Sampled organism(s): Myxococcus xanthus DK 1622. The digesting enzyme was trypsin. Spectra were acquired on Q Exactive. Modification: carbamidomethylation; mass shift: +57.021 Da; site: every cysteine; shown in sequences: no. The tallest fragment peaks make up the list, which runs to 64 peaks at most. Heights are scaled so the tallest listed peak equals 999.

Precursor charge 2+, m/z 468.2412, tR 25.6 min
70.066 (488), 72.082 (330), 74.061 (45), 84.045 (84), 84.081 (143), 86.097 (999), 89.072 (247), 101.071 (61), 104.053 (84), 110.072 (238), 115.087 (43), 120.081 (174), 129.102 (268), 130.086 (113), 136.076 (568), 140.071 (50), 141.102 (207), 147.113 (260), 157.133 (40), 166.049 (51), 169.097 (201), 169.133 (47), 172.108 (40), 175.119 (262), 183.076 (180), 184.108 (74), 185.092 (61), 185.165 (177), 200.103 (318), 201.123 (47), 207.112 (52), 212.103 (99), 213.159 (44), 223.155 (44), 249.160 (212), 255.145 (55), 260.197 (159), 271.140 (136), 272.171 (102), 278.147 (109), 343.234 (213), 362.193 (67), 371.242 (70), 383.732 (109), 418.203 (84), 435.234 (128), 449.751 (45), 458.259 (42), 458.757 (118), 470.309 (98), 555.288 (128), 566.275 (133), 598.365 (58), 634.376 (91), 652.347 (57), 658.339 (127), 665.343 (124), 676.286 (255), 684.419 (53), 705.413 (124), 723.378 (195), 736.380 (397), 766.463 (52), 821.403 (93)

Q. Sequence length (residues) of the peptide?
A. 8 residues in total.

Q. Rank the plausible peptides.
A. AQAVMPYR
ID confidence: 0.98

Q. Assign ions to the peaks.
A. 70.066 -> imm(P); 72.082 -> imm(V); 84.045 -> imm(Q-NH3); 101.071 -> imm(Q); 104.053 -> imm(M); 136.076 -> imm(Y); 172.108 -> a(2); 175.119 -> y(1); 183.076 -> b(2)-NH3; 200.103 -> b(2); 271.140 -> b(3); 418.203 -> y(3)-NH3; 435.234 -> y(3); 566.275 -> y(4); 665.343 -> y(5); 736.380 -> y(6)

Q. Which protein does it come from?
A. Chaperone protein DnaK (MXAN_2747, Q1D8Q9), residues 87 to 94.

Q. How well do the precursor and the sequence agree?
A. The theoretical m/z is 468.2420, which gives an error of -1.7 ppm.

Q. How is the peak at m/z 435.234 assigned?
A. The peak at m/z 435.234 belongs to y(3), i.e. the last 3 residues (PYR), charge 1+.

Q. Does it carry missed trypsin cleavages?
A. Zero missed sites.